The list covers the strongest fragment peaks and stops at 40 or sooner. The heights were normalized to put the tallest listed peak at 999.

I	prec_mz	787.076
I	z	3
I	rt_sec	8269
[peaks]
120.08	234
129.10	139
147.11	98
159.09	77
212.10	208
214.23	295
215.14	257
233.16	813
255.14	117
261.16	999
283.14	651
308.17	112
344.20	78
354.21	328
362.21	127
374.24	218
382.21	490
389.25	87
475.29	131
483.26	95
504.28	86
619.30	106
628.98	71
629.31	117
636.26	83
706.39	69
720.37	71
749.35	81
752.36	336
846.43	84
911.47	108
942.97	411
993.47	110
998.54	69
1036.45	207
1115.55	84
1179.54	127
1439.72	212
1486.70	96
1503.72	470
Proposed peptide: IFLTPGGAVPNIWM[Oxidation]NIDDNKK
Confidence: 99%
Elemental formula: C107H167N27O31S
Bonds covered: 11 of 20
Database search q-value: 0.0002
Protein match: Spfh domain protein (NAMH_1558, B9L6F9)
Residues the ladder does not order: I1-F2, P5-V9, P10-I12, N15-I16, N19-K20
Annotation: 261.16 is b2+, 233.16 is a2+, 283.14 is internal PGGA, 382.21 is internal AVPN, 1503.72 is y12+, 942.97 is y17++, 752.36 is y12++, 215.14 is internal LT, 120.08 is imm F, 374.24 is b3+, 1439.72 is y12-CH4SO+, 212.10 is internal PN, 129.10 is y1-H2O+, 475.29 is b4+, 362.21 is internal FLT, 1179.54 is y9+, 993.47 is y8+, 619.30 is y5+, 147.11 is y1+, 1486.70 is y12-NH3+, 389.25 is y3+, 504.28 is y4+, 846.43 is y7+, 1115.55 is y9-CH4SO+, 344.20 is internal FLT-H2O, 159.09 is imm W, 720.37 is y12-CH4SO++

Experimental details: The sample is from Nautilia sp. PV-1. Experimental condition: strain: PV-1; material: cells; genome: NZ_CP026530. The sample was digested using trypsin. Note that the instrument was Q Exactive HF.